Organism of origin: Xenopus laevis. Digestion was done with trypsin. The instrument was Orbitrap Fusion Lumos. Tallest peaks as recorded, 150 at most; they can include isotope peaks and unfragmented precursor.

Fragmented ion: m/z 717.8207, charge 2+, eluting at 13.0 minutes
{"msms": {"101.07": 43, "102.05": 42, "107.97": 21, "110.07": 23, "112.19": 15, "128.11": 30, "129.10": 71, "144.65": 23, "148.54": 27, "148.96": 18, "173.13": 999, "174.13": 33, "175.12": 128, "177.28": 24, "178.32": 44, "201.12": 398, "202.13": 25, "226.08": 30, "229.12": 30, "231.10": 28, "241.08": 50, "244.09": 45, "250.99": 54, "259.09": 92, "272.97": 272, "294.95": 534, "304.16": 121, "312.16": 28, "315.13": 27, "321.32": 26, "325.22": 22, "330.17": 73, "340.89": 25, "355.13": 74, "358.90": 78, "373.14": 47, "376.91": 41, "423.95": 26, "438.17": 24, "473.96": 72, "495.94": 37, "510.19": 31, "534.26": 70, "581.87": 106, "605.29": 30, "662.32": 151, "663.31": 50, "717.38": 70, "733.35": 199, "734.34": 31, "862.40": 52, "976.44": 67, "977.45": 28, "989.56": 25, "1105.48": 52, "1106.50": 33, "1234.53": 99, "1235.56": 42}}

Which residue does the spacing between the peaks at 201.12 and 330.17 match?
The distance between the peaks is 129.05, which fits the residue mass of glutamate (E), 129.04.

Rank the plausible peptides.
1. TVEENEAGATEER	high

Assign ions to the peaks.
173.13 (a(2)) | 201.12 (b(2)) | 733.35 (y(7)) | 662.32 (y(6)) | 175.12 (y(1)) | 304.16 (y(2)) | 1234.53 (y(11)) | 259.09 (internal-EE) | 355.13 (internal-EEN-H2O) | 330.17 (b(3)) | 534.26 (y(4)) | 976.44 (y(9)) | 862.40 (y(8)) | 1105.48 (y(10)) | 241.08 (internal-EE-H2O) | 373.14 (internal-EEN) | 244.09 (internal-EN) | 102.05 (imm. E) | 174.13 (a(2) isotope) | 605.29 (y(5)) | 229.12 (internal-VE) | 226.08 (internal-EN-H2O) | 231.10 (internal-TE) | 977.45 (y(9) isotope) | 312.16 (b(3)-H2O) | 315.13 (internal-NEA) | 202.13 (b(2) isotope)

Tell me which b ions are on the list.
b2 and b3.

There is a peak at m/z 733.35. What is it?
m/z: 733.35 | Ion: y(7) | Description: the last 7 residues (AGATEER), charge 1+

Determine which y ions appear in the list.
y1, y2, y4, y5, y6, y7, y8, y9, y10 and y11.